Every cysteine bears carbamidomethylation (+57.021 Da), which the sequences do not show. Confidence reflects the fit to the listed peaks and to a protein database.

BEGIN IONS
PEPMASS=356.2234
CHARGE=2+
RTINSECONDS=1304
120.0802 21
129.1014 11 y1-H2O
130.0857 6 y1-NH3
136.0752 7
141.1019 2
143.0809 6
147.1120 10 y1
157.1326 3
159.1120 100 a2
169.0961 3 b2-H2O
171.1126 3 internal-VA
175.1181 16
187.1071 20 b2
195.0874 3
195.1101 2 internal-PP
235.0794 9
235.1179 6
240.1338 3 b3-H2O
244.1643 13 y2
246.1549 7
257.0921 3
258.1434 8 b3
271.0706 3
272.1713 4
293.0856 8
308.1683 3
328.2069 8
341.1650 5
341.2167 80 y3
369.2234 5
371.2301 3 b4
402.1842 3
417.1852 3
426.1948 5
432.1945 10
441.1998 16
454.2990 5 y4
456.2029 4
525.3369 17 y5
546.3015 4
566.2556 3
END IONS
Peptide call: SVALPPK
How sure: 0.99
Mods: none
Molecular formula: C33H58N8O9
Error: -0.6 ppm
Intensity explained: 63%
Bonds covered: 5 of 6
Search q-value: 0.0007
Source protein: Guanyl-specific ribonuclease pgl-3 (pgl-3, G5EBV6)
Species: Caenorhabditis elegans

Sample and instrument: Species sampled: Caenorhabditis elegans. Sample conditions: material: embryos; treatment: heat stress (26 °C); extract: GFP-Trap immunoprecipitation. The digest was prepared with trypsin. The peptide ions were fragmented by HCD; the mass spectrometer was Orbitrap Exploris 480.